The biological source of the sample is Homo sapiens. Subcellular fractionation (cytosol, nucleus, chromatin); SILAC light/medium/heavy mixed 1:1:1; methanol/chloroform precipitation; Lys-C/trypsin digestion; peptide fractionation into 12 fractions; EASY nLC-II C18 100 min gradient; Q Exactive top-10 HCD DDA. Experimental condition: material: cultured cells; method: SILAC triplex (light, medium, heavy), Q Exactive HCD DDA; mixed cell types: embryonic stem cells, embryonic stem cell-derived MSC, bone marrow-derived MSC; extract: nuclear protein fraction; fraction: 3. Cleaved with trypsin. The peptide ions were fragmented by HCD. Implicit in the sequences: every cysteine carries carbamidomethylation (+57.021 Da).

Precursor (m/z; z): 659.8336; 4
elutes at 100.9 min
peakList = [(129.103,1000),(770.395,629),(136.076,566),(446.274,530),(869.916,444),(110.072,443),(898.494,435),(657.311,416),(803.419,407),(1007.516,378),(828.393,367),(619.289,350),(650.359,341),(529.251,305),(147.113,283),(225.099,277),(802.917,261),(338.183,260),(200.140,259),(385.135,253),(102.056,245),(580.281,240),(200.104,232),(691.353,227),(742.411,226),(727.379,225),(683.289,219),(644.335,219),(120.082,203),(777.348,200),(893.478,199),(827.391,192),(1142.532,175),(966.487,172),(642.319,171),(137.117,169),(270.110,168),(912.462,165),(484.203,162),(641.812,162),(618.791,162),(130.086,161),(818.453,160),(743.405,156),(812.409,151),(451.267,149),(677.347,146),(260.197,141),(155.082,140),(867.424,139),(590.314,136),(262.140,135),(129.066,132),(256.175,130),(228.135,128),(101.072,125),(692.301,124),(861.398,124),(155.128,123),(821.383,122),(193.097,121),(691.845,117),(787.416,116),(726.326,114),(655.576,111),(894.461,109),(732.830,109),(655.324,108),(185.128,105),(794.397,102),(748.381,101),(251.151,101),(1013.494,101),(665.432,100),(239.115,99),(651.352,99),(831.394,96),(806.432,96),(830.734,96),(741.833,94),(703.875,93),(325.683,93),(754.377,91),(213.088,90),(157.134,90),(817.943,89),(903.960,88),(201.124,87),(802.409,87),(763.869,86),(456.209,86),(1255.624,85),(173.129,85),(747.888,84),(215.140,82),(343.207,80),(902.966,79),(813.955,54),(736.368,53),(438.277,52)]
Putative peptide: ARWDQLKPGDDVIETGQHNTLDK
Match probability: 99%
Calculated mass: 2635.2990 Da
Matched intensity: 41%
Protein match: Cytoplasmic dynein 2 heavy chain 1 (DYNC2H1, Q8NCM8)
Location: 1056-1078
Measured neutral mass: 2635.305 Da
Residues whose order the peaks leave open: A1-D4, G9-D11, G16-Q17, N19-L21
Fragment ions:
147.113	y1
262.140	y2
590.314	y5
727.379	y6
912.462	y8
1013.494	y9
1142.532	y10
1255.624	y11
821.383	y15(2+)
869.916	y16(2+)
580.281	y16(3+)
529.251	b4
657.311	b5
770.395	b6
898.494	b7
641.812	b11(2+)
691.353	b12(2+)
747.888	b13(2+)
812.409	b14(2+)
830.734	b22(3+)
129.103	y1-18
130.086	y1-17
861.398	y16-17(2+)
655.324	parent-18(4+)
655.576	parent-17(4+)
270.110	PGD internal
385.135	PGDD internal
484.203	PGDDV internal
101.072	imm Q
102.056	imm E
110.072	imm H
642.319	b11(2+) 13C